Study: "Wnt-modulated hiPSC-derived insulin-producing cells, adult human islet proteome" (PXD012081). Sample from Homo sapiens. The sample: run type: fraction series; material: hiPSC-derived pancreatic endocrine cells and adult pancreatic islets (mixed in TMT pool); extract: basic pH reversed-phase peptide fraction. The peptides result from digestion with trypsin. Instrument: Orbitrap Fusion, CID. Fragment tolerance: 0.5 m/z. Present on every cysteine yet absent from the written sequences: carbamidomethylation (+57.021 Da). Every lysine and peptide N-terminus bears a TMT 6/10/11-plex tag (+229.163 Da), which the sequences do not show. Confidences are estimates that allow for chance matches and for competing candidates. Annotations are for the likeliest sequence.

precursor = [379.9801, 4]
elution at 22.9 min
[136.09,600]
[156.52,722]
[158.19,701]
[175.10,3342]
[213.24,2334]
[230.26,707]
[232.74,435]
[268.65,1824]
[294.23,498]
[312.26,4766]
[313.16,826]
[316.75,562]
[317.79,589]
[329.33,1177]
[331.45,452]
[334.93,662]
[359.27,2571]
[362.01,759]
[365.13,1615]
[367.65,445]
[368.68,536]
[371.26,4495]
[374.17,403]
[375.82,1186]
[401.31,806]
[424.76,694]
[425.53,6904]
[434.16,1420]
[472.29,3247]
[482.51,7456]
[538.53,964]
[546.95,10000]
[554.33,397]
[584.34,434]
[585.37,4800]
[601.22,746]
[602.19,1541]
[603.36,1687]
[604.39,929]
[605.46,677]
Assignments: {"136.09": "Imm-Y", "158.19": "y1-17", "175.10": "y1", "213.24": "y3(2+)", "294.23": "y2-18", "312.26": "y2", "329.33": "b1", "334.93": "y5(2+)", "375.82": "parent-18(4+)", "425.53": "y3 or b3(2+)", "482.51": "b4(2+)", "546.95": "b5(2+)", "554.33": "y4", "603.36": "b6(2+)"}
Proposed peptides:
#1 VYKNELHR, 0.99
Chemical formula: C63[13C]8H115N17[15N]2O17
Calculated monoisotopic mass: 1515.8927 Da
Precursor mass error: -1.0 ppm
Share of listed intensity explained: 56%
Cleavages seen: 6 of 7
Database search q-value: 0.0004
Source protein: Mitofusin-2 (MFN2, O95140)
Protein positions: 461-468